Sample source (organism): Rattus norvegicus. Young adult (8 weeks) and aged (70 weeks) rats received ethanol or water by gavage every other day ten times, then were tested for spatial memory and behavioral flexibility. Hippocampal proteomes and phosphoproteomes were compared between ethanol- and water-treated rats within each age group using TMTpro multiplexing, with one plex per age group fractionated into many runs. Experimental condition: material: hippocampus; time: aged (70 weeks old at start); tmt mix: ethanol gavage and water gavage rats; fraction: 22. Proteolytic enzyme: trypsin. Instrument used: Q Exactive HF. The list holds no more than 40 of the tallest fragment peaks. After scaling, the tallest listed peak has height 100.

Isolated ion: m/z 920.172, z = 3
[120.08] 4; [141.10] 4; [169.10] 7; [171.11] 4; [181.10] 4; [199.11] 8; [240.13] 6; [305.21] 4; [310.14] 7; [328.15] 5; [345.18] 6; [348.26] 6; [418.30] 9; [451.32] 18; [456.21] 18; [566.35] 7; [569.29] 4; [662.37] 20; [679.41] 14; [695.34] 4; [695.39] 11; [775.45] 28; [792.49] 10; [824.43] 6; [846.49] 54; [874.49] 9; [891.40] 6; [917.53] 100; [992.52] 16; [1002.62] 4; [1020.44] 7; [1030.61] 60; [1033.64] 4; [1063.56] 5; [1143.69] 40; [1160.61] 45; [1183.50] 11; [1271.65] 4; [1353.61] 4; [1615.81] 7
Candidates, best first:
1. (+304.21)-IEDLAAILPTEQPAAPEEDK(+304.21) | secure
Formula: C110[13C]14H202N24[15N]4O41
Monoisotopic mass: 2757.4933 Da
Intensity explained: 85%
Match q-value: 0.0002
Protein: (E3-independent) E2 ubiquitin-conjugating enzyme (Ube2o, A0A8I6A0W6)
Protein positions: 753-772
Protein's organism: Rattus norvegicus
Observed mass: 2757.494 Da
Residues whose order the peaks leave open: E2-D3, P9-Q12, A15-P16
Peak assignments:
141.10: internal PA-CO
169.10: internal PA
171.11: internal PT-CO
181.10: internal PT-H2O
199.11: internal PT
240.13: internal PAA
305.21: cleaved tag
310.14: internal PTE-H2O
328.15: internal PTE
418.30: b1
451.32: y1
456.21: internal PTEQ
566.35: y2
662.37: b3
695.39: y3
775.45: b4
824.43: y4
846.49: b5
917.53: b6
992.52: y6
1002.62: a7
1030.61: b7
1063.56: y7
1143.69: b8
1160.61: y8
1271.65: y9-NH3
1615.81: y12